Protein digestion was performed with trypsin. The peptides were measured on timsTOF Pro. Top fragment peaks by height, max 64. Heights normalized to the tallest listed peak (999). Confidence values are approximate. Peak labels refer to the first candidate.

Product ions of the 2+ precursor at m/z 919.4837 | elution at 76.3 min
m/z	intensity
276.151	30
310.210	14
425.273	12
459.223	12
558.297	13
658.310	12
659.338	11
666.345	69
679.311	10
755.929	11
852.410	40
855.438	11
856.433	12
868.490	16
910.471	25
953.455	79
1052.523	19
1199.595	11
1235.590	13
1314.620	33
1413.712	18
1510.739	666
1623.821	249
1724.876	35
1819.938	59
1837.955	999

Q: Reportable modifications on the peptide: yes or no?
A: None to report.

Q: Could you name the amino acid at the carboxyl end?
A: It is lysine (K).

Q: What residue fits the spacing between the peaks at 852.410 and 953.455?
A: The gap comes to 101.045. The residue that fits is threonine (T), residue mass 101.048.

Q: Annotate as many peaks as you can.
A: {"y2 +EK": 276.151, "y5 +KFD": 666.345, "y7 +AD": 852.410, "y8 +T": 953.455, "y9 +V": 1052.523, "y10 +F": 1199.595, "y11 +D": 1314.620, "y13 +PV": 1510.739, "y14 +L": 1623.821, "y15 +T": 1724.876, "b4": 425.273, "b3-18": 310.210, "prec-18^2": 910.471, "prec": 1837.955, "internal PVDF": 459.223, "internal PVDFVT": 659.338}

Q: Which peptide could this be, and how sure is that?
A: ITLPVDFVTADKFDEK
Conf.: 99%